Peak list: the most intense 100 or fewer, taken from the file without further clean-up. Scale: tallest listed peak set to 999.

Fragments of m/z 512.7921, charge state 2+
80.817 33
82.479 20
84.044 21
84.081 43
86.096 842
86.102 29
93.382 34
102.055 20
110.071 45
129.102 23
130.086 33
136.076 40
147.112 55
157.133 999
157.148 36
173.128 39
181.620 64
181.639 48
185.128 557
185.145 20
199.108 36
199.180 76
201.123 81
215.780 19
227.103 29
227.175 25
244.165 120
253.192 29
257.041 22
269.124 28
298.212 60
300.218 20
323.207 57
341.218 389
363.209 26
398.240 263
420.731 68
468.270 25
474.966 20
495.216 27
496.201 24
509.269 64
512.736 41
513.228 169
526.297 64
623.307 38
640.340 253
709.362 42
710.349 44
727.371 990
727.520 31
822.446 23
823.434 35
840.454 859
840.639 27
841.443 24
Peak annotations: 147.112 is y1, 244.165 is y2, 341.218 is y3, 398.240 is y4, 526.297 is y5, 640.340 is y6, 727.371 is y7, 840.454 is y8, 420.731 is y8^2, 185.128 is b2, 298.212 is b3, 129.102 is y1-H2O, 130.086 is y1-NH3, 323.207 is y3-H2O, 509.269 is y5-NH3, 623.307 is y6-NH3, 709.362 is y7-H2O, 710.349 is y7-NH3, 822.446 is y8-H2O, 823.434 is y8-NH3, 468.270 is y9-H2O^2, 157.133 is a2, 173.128 is internal LS-CO, 199.180 is internal LL-CO, 201.123 is internal LS, 227.175 is internal LL, 84.044 is Imm-Q-NH3, 84.081 is Imm-K-NH3, 86.096 is Imm-L/I
Best hit: ALLSNQGPPK, probability 99%
Precursor error: -1.6 ppm
Matched intensity: 87%
Peptide ends: one end was not made by the enzyme
Order taken from the database: A1-L2

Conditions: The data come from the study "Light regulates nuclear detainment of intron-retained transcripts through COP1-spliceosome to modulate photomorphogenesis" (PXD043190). Species sampled: Arabidopsis thaliana. Protein digestion was performed with trypsin. Instrument used: Orbitrap Fusion. Fragmentation used: HCD.